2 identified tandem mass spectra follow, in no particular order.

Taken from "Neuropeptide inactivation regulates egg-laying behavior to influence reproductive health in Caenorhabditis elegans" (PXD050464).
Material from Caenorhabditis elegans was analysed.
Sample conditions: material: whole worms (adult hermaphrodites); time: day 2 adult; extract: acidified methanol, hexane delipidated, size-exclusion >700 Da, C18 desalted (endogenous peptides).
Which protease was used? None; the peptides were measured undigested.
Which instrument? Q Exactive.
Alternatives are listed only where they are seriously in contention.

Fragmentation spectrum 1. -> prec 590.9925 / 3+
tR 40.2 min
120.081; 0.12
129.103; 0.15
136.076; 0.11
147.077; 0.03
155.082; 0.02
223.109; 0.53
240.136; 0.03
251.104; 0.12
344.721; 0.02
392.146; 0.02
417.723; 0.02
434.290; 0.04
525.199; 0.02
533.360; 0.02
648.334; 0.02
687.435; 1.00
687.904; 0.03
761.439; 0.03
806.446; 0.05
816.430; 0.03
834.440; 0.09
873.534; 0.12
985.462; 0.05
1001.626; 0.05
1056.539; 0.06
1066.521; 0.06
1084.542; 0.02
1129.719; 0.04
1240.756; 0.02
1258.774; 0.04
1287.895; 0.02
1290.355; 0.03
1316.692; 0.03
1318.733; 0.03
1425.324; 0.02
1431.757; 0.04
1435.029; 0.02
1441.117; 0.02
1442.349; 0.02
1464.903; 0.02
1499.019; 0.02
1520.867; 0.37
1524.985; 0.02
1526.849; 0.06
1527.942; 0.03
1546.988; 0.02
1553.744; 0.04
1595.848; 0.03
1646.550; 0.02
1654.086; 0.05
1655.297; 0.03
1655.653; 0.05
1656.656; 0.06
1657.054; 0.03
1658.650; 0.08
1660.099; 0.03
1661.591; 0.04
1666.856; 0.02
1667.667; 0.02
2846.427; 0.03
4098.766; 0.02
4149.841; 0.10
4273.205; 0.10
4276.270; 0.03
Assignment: SYFDEKKSVPGVLRF-(amid)
ID confidence: 99%
Marked peaks:
| m/z | ion |
|---|---|
| 434.290 | y3 |
| 533.360 | y4 |
| 687.435 | y6 |
| 873.534 | y8 |
| 1001.626 | y9 |
| 1129.719 | y10 |
| 1258.774 | y11 |
| 1520.867 | y13 |
| 251.104 | b2 |
| 985.462 | b8 |
| 1084.542 | b9 |
| 1240.756 | y11-H2O |
| 1066.521 | b9-H2O |
| 223.109 | a2 |
| 1056.539 | a9 |
| 155.082 | PG internal |
| 392.146 | FDE internal |
| 120.081 | imm. F |
| 136.076 | imm. Y |

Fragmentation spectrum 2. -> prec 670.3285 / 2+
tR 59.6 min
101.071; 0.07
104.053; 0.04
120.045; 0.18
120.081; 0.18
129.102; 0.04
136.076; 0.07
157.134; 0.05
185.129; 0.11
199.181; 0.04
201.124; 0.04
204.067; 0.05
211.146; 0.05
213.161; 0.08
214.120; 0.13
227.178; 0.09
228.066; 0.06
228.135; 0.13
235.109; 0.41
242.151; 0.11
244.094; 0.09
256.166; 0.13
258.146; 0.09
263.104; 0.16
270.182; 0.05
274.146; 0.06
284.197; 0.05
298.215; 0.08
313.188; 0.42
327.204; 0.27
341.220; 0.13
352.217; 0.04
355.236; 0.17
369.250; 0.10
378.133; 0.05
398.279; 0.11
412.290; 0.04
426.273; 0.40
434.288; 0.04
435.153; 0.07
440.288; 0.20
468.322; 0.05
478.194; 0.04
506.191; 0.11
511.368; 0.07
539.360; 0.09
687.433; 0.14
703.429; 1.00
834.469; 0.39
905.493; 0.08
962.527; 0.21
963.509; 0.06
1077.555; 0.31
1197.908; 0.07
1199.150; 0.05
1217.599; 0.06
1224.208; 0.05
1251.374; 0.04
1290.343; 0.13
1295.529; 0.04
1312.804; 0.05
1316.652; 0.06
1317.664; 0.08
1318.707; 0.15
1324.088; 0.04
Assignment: DFDGAMP(ox)GVLRF-(amid)
ID confidence: 85%
Runners-up: DFDGAM(ox)PGVLRF-(amid) [15%]
Marked peaks (best match):
| m/z | ion |
|---|---|
| 434.288 | y3 |
| 703.429 | y6 |
| 352.217 | y6++ |
| 834.469 | y7 |
| 962.527 | y9 |
| 1077.555 | y10 |
| 263.104 | b2 |
| 378.133 | b3 |
| 435.153 | b4 |
| 506.191 | b5 |
| 235.109 | a2 |
| 478.194 | a5 |
| 244.094 | DGA internal |
| 270.182 | GVL internal |
| 104.053 | imm. M |
| 120.081 | imm. F |